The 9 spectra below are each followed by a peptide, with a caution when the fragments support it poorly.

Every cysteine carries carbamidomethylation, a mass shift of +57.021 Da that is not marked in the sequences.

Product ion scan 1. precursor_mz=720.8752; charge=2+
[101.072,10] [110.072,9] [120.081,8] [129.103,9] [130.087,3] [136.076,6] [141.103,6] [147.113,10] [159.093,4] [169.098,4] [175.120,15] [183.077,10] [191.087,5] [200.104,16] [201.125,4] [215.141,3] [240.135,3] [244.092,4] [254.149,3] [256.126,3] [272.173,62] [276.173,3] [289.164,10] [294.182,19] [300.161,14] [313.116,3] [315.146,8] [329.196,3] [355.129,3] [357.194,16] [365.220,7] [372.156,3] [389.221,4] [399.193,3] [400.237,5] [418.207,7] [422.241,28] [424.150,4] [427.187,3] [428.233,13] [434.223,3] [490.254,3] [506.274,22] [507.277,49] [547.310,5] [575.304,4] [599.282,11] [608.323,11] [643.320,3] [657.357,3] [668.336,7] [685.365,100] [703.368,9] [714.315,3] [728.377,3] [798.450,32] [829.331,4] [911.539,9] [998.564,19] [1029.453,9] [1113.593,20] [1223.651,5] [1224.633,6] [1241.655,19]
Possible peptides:
  AQQDSLLPAVENR (confidence 99%)
Mass error: -0.7 ppm
Backbone bonds with an ion: 9 of 12
Protein: Replication-associated recombination protein A (rarA, A0ABY3ZCK6)
Measured neutral mass: 1439.736 Da
What each peak is:
[101.072,10][imm. Q] [110.072,9][?] [120.081,8][?] [129.103,9][?] [130.087,3][?] [136.076,6][?] [141.103,6][int(PA-CO)] [147.113,10][?] [159.093,4][?] [169.098,4][int(PA)] [175.120,15][y1] [183.077,10][b2-NH3] [191.087,5][?] [200.104,16][b2] [201.125,4][int(SL)] [215.141,3][?] [240.135,3][?] [244.092,4][int(QD)] [254.149,3][?] [256.126,3][?] [272.173,62][?] [276.173,3][?] [289.164,10][y2] [294.182,19][?] [300.161,14][?] [313.116,3][?] [315.146,8][?] [329.196,3][?] [355.129,3][?] [357.194,16][?] [365.220,7][?] [372.156,3][?] [389.221,4][?] [399.193,3][?] [400.237,5][?] [418.207,7][y3] [422.241,28][?] [424.150,4][?] [427.187,3][?] [428.233,13][?] [434.223,3][?] [490.254,3][?] [506.274,22][?] [507.277,49][?] [547.310,5][?] [575.304,4][?] [599.282,11][?] [608.323,11][?] [643.320,3][?] [657.357,3][?] [668.336,7][y6-NH3] [685.365,100][y6] [703.368,9][?] [714.315,3][?] [728.377,3][?] [798.450,32][y7] [829.331,4][?] [911.539,9][y8] [998.564,19][y9] [1029.453,9][?] [1113.593,20][y10] [1223.651,5][y11-H2O] [1224.633,6][y11-NH3] [1241.655,19][y11]

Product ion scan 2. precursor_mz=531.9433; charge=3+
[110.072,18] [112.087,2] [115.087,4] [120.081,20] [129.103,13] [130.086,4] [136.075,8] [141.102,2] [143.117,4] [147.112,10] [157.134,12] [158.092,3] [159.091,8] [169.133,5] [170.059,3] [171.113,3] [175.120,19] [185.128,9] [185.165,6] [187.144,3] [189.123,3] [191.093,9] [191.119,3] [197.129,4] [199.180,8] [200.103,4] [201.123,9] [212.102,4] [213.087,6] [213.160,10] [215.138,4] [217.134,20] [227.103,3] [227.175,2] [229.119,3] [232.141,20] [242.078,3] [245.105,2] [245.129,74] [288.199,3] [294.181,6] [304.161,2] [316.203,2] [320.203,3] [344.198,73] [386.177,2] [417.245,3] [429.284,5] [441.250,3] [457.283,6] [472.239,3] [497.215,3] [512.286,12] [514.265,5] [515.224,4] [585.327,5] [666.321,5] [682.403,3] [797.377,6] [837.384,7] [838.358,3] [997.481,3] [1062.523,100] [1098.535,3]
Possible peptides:
  DIKDLPDDGIAFFK (confidence 90%)
Mass error: -0.3 ppm
Backbone bonds with an ion: 7 of 13
Protein: Ferric nitrobindin-like protein (SRIMR7_16630, A0ABY3Z210)
Measured neutral mass: 1592.808 Da
What each peak is:
[110.072,18][?] [112.087,2][?] [115.087,4][?] [120.081,20][imm. F] [129.103,13][y1-H2O] [130.086,4][y1-NH3] [136.075,8][?] [141.102,2][?] [143.117,4][?] [147.112,10][y1] [157.134,12][?] [158.092,3][?] [159.091,8][?] [169.133,5][?] [170.059,3][?] [171.113,3][?] [175.120,19][?] [185.128,9][?] [185.165,6][?] [187.144,3][?] [189.123,3][?] [191.093,9][?] [191.119,3][?] [197.129,4][?] [199.180,8][?] [200.103,4][?] [201.123,9][a2] [212.102,4][?] [213.087,6][?] [213.160,10][?] [215.138,4][?] [217.134,20][?] [227.103,3][?] [227.175,2][?] [229.119,3][b2] [232.141,20][?] [242.078,3][?] [245.105,2][?] [245.129,74][?] [288.199,3][?] [294.181,6][y2] [304.161,2][?] [316.203,2][?] [320.203,3][?] [344.198,73][?] [386.177,2][?] [417.245,3][?] [429.284,5][?] [441.250,3][y3] [457.283,6][?] [472.239,3][b4] [497.215,3][?] [512.286,12][y4] [514.265,5][?] [515.224,4][?] [585.327,5][b5] [666.321,5][?] [682.403,3][?] [797.377,6][?] [837.384,7][?] [838.358,3][?] [997.481,3][?] [1062.523,100][?] [1098.535,3][?]

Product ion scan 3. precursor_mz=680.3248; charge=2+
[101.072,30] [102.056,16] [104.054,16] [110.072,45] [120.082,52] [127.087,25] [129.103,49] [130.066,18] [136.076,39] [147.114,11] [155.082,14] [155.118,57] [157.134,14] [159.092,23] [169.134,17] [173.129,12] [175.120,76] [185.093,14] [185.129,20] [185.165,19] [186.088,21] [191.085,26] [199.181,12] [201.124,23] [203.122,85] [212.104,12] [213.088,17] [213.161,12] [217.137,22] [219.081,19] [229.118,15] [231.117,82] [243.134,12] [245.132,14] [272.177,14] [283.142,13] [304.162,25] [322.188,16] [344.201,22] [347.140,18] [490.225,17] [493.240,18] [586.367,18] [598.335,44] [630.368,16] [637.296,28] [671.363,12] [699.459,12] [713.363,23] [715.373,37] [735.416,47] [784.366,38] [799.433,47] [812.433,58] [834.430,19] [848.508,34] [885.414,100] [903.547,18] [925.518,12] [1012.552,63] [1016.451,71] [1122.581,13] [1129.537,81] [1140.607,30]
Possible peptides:
  VMLMTFFGEER (confidence 99%)
Mass error: -0.9 ppm
Backbone bonds with an ion: 8 of 10
Protein: NADH-quinone oxidoreductase subunit L (nuoL1, A0ABY3Z4C2)
Measured neutral mass: 1358.635 Da
What each peak is:
[101.072,30][?] [102.056,16][imm. E] [104.054,16][imm. M] [110.072,45][?] [120.082,52][imm. F] [127.087,25][?] [129.103,49][?] [130.066,18][?] [136.076,39][?] [147.114,11][?] [155.082,14][?] [155.118,57][?] [157.134,14][?] [159.092,23][?] [169.134,17][?] [173.129,12][?] [175.120,76][y1] [185.093,14][?] [185.129,20][?] [185.165,19][?] [186.088,21][?] [191.085,26][?] [199.181,12][?] [201.124,23][?] [203.122,85][a2] [212.104,12][?] [213.088,17][?] [213.161,12][?] [217.137,22][?] [219.081,19][?] [229.118,15][?] [231.117,82][b2] [243.134,12][?] [245.132,14][?] [272.177,14][?] [283.142,13][?] [304.162,25][y2] [322.188,16][?] [344.201,22][b3] [347.140,18][?] [490.225,17][y4] [493.240,18][?] [586.367,18][?] [598.335,44][?] [630.368,16][?] [637.296,28][y5] [671.363,12][?] [699.459,12][?] [713.363,23][?] [715.373,37][?] [735.416,47][?] [784.366,38][y6] [799.433,47][?] [812.433,58][?] [834.430,19][?] [848.508,34][?] [885.414,100][y7] [903.547,18][?] [925.518,12][?] [1012.552,63][?] [1016.451,71][y8] [1122.581,13][?] [1129.537,81][y9] [1140.607,30][?]

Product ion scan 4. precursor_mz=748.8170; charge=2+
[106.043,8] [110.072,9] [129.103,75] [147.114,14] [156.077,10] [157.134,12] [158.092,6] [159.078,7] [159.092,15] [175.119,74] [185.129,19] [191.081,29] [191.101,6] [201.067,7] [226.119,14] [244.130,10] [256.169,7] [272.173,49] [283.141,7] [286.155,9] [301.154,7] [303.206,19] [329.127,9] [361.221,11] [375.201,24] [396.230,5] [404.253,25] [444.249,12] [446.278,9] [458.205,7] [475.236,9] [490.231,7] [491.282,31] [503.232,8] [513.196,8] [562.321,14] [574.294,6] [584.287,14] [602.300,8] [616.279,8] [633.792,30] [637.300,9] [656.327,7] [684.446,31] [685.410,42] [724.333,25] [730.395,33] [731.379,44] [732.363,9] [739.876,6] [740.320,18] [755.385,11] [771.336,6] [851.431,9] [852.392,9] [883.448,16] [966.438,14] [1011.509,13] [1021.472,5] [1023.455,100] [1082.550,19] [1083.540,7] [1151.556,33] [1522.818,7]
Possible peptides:
  DDDKGNQSFDAER (confidence 99%)
Mass error: +1.3 ppm
Backbone bonds with an ion: 10 of 12
Protein: Vitamin B12-dependent ribonucleotide reductase (nrdJ, A0ABY3YX39)
Measured neutral mass: 1495.619 Da
What each peak is:
[106.043,8][?] [110.072,9][?] [129.103,75][?] [147.114,14][?] [156.077,10][?] [157.134,12][?] [158.092,6][y1-NH3] [159.078,7][?] [159.092,15][?] [175.119,74][y1] [185.129,19][?] [191.081,29][?] [191.101,6][?] [201.067,7][?] [226.119,14][?] [244.130,10][?] [256.169,7][?] [272.173,49][?] [283.141,7][?] [286.155,9][y2-H2O] [301.154,7][int(DKG)] [303.206,19][?] [329.127,9][?] [361.221,11][?] [375.201,24][y3] [396.230,5][?] [404.253,25][?] [444.249,12][?] [446.278,9][?] [458.205,7][?] [475.236,9][?] [490.231,7][y4] [491.282,31][?] [503.232,8][y9-H2O^2] [513.196,8][b5-H2O] [562.321,14][?] [574.294,6][?] [584.287,14][?] [602.300,8][?] [616.279,8][?] [633.792,30][y11^2] [637.300,9][y5] [656.327,7][?] [684.446,31][?] [685.410,42][?] [724.333,25][y6] [730.395,33][?] [731.379,44][?] [732.363,9][?] [739.876,6][?] [740.320,18][?] [755.385,11][?] [771.336,6][?] [851.431,9][?] [852.392,9][y7] [883.448,16][?] [966.438,14][y8] [1011.509,13][?] [1021.472,5][?] [1023.455,100][y9] [1082.550,19][?] [1083.540,7][?] [1151.556,33][y10] [1522.818,7][?]

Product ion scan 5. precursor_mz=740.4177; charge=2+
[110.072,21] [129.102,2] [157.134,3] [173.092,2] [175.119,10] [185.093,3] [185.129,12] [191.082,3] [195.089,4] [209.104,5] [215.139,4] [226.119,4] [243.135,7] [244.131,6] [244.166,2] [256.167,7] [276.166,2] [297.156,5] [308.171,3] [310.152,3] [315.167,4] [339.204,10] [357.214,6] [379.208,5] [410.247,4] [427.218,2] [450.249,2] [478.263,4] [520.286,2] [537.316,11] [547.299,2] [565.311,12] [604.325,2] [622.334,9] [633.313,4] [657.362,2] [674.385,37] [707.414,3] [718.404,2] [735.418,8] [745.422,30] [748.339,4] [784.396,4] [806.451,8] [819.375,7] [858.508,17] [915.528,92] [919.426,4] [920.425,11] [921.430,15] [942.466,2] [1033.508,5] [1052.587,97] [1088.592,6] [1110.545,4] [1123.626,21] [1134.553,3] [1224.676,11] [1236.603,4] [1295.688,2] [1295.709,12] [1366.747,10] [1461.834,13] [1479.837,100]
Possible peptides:
  LAATAHGLAPVTTTR (confidence 99%)
Mass error: +0.2 ppm
Backbone bonds with an ion: 12 of 14
Protein: Fatty acyl-CoA reductase (acr2, A0ABY3YXS5)
Measured neutral mass: 1478.821 Da
What each peak is:
[110.072,21][imm. H] [129.102,2][?] [157.134,3][a2] [173.092,2][int(AT)] [175.119,10][y1] [185.093,3][?] [185.129,12][b2] [191.082,3][?] [195.089,4][int(HG)] [209.104,5][int(AH)] [215.139,4][?] [226.119,4][int(AAT-H2O)] [243.135,7][?] [244.131,6][int(AAT)] [244.166,2][?] [256.167,7][b3] [276.166,2][y2] [297.156,5][?] [308.171,3][int(HGL)] [310.152,3][int(TAH)] [315.167,4][int(AATA)] [339.204,10][b4-H2O] [357.214,6][b4] [379.208,5][int(AHGL)] [410.247,4][?] [427.218,2][?] [450.249,2][?] [478.263,4][y4] [520.286,2][?] [537.316,11][a6] [547.299,2][b6-H2O] [565.311,12][b6] [604.325,2][b7-H2O] [622.334,9][b7] [633.313,4][?] [657.362,2][y6-NH3] [674.385,37][y6] [707.414,3][?] [718.404,2][?] [735.418,8][b8] [745.422,30][y7] [748.339,4][?] [784.396,4][?] [806.451,8][b9] [819.375,7][?] [858.508,17][y8] [915.528,92][y9] [919.426,4][?] [920.425,11][?] [921.430,15][?] [942.466,2][?] [1033.508,5][?] [1052.587,97][y10] [1088.592,6][?] [1110.545,4][?] [1123.626,21][y11] [1134.553,3][?] [1224.676,11][y12] [1236.603,4][?] [1295.688,2][?] [1295.709,12][y13] [1366.747,10][y14] [1461.834,13][?] [1479.837,100][precursor]

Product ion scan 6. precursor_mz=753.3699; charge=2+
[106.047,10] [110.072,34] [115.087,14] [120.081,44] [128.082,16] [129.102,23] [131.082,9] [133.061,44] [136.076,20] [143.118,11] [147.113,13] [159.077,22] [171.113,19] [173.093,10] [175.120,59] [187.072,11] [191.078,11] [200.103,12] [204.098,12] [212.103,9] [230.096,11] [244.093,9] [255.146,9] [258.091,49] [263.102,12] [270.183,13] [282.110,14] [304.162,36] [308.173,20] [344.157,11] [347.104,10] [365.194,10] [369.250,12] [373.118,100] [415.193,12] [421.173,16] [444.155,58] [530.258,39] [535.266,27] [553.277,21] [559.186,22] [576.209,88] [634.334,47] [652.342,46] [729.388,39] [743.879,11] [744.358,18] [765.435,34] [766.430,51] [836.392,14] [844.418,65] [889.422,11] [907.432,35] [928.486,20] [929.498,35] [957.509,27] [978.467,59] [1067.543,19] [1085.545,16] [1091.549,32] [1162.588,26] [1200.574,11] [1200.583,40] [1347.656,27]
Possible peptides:
  TNQAIAAACTVTER (confidence 99%)
Mass error: -3.4 ppm
Backbone bonds with an ion: 7 of 13
Protein: Oxygen regulatory protein NreC (nreC4, A0ABY3Z6P4)
Measured neutral mass: 1504.725 Da
What each peak is:
[106.047,10][?] [110.072,34][?] [115.087,14][?] [120.081,44][?] [128.082,16][?] [129.102,23][?] [131.082,9][?] [133.061,44][?] [136.076,20][?] [143.118,11][?] [147.113,13][?] [159.077,22][?] [171.113,19][?] [173.093,10][?] [175.120,59][y1] [187.072,11][?] [191.078,11][?] [200.103,12][?] [204.098,12][?] [212.103,9][?] [230.096,11][?] [244.093,9][?] [255.146,9][?] [258.091,49][?] [263.102,12][?] [270.183,13][?] [282.110,14][?] [304.162,36][y2] [308.173,20][?] [344.157,11][b3] [347.104,10][?] [365.194,10][?] [369.250,12][?] [373.118,100][?] [415.193,12][b4] [421.173,16][?] [444.155,58][?] [530.258,39][?] [535.266,27][?] [553.277,21][?] [559.186,22][?] [576.209,88][?] [634.334,47][?] [652.342,46][b7-H2O] [729.388,39][?] [743.879,11][?] [744.358,18][?] [765.435,34][?] [766.430,51][?] [836.392,14][y7] [844.418,65][?] [889.422,11][y8-H2O] [907.432,35][y8] [928.486,20][?] [929.498,35][?] [957.509,27][?] [978.467,59][y9] [1067.543,19][?] [1085.545,16][?] [1091.549,32][y10] [1162.588,26][y11] [1200.574,11][?] [1200.583,40][?] [1347.656,27][?]

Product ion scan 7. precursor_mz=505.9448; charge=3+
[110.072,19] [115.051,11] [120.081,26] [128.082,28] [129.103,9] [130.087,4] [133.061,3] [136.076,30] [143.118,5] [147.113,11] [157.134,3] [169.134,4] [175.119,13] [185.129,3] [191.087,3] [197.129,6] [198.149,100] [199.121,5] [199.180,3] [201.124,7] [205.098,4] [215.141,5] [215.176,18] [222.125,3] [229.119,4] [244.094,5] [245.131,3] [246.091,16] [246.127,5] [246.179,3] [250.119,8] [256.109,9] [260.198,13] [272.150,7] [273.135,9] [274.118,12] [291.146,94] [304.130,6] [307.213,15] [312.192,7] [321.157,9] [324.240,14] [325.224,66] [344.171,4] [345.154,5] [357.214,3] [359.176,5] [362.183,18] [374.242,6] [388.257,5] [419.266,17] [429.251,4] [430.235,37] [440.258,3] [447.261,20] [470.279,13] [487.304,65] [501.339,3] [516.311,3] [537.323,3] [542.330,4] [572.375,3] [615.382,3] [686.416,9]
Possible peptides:
  ELAATCALNALAAVK (confidence 90%)
Mass error: -0.1 ppm
Backbone bonds with an ion: 6 of 14
Protein: Endoribonuclease L-PSP (SRIMR7_17825, A0ABY3Z2E4)
Measured neutral mass: 1514.813 Da
What each peak is:
[110.072,19][?] [115.051,11][?] [120.081,26][?] [128.082,28][?] [129.103,9][y1-H2O] [130.087,4][y1-NH3] [133.061,3][?] [136.076,30][?] [143.118,5][?] [147.113,11][y1] [157.134,3][?] [169.134,4][?] [175.119,13][?] [185.129,3][?] [191.087,3][?] [197.129,6][?] [198.149,100][?] [199.121,5][?] [199.180,3][?] [201.124,7][?] [205.098,4][?] [215.141,5][a2] [215.176,18][?] [222.125,3][?] [229.119,4][?] [244.094,5][?] [245.131,3][?] [246.091,16][?] [246.127,5][?] [246.179,3][y2] [250.119,8][?] [256.109,9][?] [260.198,13][?] [272.150,7][?] [273.135,9][?] [274.118,12][?] [291.146,94][?] [304.130,6][?] [307.213,15][?] [312.192,7][?] [321.157,9][?] [324.240,14][?] [325.224,66][?] [344.171,4][?] [345.154,5][?] [357.214,3][?] [359.176,5][?] [362.183,18][?] [374.242,6][?] [388.257,5][y4] [419.266,17][?] [429.251,4][?] [430.235,37][?] [440.258,3][?] [447.261,20][?] [470.279,13][?] [487.304,65][?] [501.339,3][y5] [516.311,3][?] [537.323,3][?] [542.330,4][?] [572.375,3][y6] [615.382,3][?] [686.416,9][y7]

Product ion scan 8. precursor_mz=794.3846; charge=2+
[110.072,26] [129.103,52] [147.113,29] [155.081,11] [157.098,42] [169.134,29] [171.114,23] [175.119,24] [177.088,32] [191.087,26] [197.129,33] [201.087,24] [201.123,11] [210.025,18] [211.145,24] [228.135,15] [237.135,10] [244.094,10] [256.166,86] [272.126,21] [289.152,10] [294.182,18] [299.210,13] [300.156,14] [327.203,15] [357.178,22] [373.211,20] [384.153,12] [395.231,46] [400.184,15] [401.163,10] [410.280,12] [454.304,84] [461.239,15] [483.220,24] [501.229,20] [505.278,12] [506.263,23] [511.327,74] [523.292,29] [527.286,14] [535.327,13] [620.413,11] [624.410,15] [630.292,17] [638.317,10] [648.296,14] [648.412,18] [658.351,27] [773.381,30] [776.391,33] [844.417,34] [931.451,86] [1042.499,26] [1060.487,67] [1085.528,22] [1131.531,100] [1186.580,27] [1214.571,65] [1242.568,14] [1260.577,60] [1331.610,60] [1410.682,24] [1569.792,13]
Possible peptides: none found
Measured neutral mass: 1586.755 Da

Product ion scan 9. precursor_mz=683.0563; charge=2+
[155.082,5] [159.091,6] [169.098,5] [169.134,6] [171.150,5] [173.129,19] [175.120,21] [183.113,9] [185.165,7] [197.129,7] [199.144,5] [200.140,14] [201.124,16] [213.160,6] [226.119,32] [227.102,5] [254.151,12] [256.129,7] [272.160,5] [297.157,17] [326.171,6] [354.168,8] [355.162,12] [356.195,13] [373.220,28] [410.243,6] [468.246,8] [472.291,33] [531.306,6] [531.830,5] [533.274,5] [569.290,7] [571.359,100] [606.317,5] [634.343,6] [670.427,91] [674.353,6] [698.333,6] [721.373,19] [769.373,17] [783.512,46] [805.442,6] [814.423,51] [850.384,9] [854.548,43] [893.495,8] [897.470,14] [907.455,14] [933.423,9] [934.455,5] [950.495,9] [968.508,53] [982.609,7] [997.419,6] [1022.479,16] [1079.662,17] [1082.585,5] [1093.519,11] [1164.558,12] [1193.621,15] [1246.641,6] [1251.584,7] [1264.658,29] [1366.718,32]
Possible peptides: unknown
Measured neutral mass: 1364.098 Da

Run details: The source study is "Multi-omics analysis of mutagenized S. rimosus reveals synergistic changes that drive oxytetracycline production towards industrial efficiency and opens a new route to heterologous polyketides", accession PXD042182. The sample analysed here came from Streptomyces rimosus subsp. rimosus. Protease for the digest: trypsin. Instrument for these spectra: Q Exactive HF. The peak lists were processed by MaxQuant, which moves fragments of known charge to their 1+ m/z.